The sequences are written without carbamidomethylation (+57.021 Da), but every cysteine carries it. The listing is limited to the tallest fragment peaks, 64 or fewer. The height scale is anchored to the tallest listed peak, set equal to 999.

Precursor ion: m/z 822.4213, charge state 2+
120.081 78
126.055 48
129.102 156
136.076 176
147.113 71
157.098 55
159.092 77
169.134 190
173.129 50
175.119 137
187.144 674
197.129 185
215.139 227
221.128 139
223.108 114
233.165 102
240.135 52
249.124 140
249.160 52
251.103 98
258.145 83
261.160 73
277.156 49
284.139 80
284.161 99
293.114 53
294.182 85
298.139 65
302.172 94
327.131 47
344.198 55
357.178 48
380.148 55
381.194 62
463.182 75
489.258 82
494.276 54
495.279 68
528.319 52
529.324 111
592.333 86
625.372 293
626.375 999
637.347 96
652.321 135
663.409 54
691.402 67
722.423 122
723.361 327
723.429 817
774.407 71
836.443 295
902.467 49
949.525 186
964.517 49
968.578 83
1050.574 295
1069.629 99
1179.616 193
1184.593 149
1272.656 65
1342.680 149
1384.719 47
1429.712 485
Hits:
1. TISYETLIAYWQR | 90%
PTMs: none
Molecular formula: C77H114N18O22
Mass error: -4.5 ppm
Bonds covered: 10 of 12
Protein's organism: Homo sapiens
Precursor neutral mass: 1642.828 Da
Residues whose order the peaks leave open: T1-I2, W11-Q12
Annotated peaks: y1 +R 175.12, y3 +WQ 489.26, y4 +Y 652.32, y5 +A 723.36, y6 +I 836.44, y7 +L 949.53, y8 +T 1050.57, y9 +E 1179.62, y10 +Y 1342.68, y11 +S 1429.71, b2 +TI 215.14, b3 +S 302.17, b2-H2O 197.13, b3-H2O 284.16, a2 187.14, int. SY-CO 223.11, int. SY 251.10, int. YE 293.11, int. SYE 380.15, immonium Y 136.08, immonium W 159.09

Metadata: Sample species: Homo sapiens. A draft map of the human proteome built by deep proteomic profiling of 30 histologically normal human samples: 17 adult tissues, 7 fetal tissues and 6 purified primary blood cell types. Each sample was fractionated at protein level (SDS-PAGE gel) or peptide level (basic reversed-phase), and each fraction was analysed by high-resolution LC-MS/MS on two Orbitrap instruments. Conditions of this sample: clinical group: histologically normal; time: adult; material: CD4+ T cells; extract: basic reversed-phase peptide fractionation; method: basic reversed-phase fractionation, LTQ Orbitrap Elite; fraction: 02. The protein sample was treated with trypsin for digestion. Precursor fragmentation: HCD.